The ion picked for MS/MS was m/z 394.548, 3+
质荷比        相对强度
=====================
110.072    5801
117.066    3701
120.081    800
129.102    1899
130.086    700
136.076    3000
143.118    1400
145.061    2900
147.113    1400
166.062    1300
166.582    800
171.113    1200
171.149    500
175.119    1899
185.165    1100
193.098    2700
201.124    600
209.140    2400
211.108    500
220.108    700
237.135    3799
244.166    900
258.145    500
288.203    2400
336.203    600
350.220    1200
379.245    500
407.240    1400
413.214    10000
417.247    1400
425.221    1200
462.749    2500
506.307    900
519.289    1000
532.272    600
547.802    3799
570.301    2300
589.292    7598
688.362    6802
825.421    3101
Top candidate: SGLVHVGDELR
Confidence: very high, 99%
Modified residues: none
Calculated monoisotopic mass: 1180.6200 Da
Matched intensity: 75%
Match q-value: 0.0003
Taxon: Mus musculus
Residues whose order the peaks leave open: none
Assignments: 110.072 = imm. H, 117.066 = a2, 143.118 = int(GL-CO), 145.061 = b2, 171.113 = int(GL), 175.119 = y1, 209.140 = int(VH-CO), 237.135 = int(VH), 258.145 = b3, 288.203 = y2, 336.203 = int(VHV), 350.220 = int(LVH), 407.240 = int(GLVH), 413.214 = y7++, 417.247 = y3, 462.749 = y8++, 519.289 = y9++, 532.272 = y4, 547.802 = y10++, 589.292 = y5, 688.362 = y6, 825.421 = y7

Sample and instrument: The sample under study is from Mus musculus. The sample: material: brain. Proteins were cut into peptides with trypsin. The instrument in this experiment was Q Exactive.